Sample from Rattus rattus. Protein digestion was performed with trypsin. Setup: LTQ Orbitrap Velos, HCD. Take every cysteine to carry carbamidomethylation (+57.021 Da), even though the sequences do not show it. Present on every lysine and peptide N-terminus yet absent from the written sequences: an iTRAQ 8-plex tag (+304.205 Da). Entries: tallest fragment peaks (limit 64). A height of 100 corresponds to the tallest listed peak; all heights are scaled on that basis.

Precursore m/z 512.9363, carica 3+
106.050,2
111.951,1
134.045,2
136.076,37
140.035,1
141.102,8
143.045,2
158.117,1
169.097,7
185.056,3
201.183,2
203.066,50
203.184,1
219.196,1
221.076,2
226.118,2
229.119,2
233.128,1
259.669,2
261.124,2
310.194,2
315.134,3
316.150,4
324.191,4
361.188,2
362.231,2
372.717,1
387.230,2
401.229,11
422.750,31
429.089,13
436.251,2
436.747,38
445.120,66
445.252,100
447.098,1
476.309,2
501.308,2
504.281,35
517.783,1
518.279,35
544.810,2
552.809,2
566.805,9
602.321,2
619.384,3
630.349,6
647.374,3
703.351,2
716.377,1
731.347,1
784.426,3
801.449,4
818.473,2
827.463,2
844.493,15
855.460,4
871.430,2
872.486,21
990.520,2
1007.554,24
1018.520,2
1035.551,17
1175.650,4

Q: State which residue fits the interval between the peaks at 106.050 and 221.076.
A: A residue mass of 115.027, that of aspartate (D), matches the observed gap of 115.026.

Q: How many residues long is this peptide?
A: Length: 12 residues.

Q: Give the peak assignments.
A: 203.066 (y_2-H2O), 436.747 (b_6++), 136.076 (imm. Y), 518.279 (b_7++), 1007.554 (a_7), 872.486 (b_6), 1035.551 (b_7), 844.493 (a_6), 401.229 (b_5++), 566.805 (b_8++), 141.102 (PA-CO internal), 169.097 (PA internal), 630.349 (b_3-NH3), 801.449 (b_5), 855.460 (b_6-NH3), 316.150 (y_3-H2O), 324.191 (b_3++), 784.426 (b_5-NH3), 647.374 (b_3), 619.384 (a_3), 106.050 (y_1), 229.119 (LD internal), 602.321 (b_9++), 261.124 (YP internal), 1018.520 (b_7-NH3), 221.076 (y_2), 362.231 (b_1), 259.669 (b_2++), 501.308 (b_2-NH3), 226.118 (PGA internal), 233.128 (YP-CO internal), 716.377 (b_11++), 372.717 (b_4++)

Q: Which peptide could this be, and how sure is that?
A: GREPGAYPALDS
Assignment confidence: confident

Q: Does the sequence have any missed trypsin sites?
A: Missed cleavage count: 1; located after R2.

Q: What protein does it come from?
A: Secretogranin-1 (Chgb, O35314, Rattus norvegicus), residues 418 to 429.

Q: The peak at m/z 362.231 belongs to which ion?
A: mz=362.231; ion=b_1; description=the first residue (G), charge 1+

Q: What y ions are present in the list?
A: y1 and y2.